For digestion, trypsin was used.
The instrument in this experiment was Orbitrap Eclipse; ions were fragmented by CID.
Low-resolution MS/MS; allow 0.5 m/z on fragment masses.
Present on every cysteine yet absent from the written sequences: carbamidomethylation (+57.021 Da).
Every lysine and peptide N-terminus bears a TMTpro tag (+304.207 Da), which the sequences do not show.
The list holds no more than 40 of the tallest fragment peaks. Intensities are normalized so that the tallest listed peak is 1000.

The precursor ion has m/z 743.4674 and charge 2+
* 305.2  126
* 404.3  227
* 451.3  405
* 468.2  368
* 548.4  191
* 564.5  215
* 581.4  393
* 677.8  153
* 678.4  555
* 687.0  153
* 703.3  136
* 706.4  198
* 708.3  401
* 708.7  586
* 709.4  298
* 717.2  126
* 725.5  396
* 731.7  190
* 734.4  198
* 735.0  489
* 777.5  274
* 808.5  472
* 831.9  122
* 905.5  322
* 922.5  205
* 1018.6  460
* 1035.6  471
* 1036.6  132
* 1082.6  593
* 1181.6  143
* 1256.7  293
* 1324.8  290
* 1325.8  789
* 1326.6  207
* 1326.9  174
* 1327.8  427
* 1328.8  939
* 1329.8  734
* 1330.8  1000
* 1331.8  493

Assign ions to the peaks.
451.3 is y1; 468.2 is b1; 564.5 is y2; 581.4 is b2; 678.4 is y3; 709.4 is b3; 734.4 is parent-H2O++; 777.5 is y4; 808.5 is b4; 905.5 is y5; 922.5 is b5; 1018.6 is y6; 1035.6 is b6; 1036.6 is b6 isotope

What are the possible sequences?
YLQVNLK - 0.99

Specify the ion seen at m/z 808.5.
Ion: b4. m/z: 808.5. Corresponds to the first 4 residues (YLQV), charge 1+.

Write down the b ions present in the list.
b1, b2, b3, b4, b5 and b6.

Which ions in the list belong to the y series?
y1, y2, y3, y4, y5 and y6.

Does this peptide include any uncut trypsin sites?
No, none.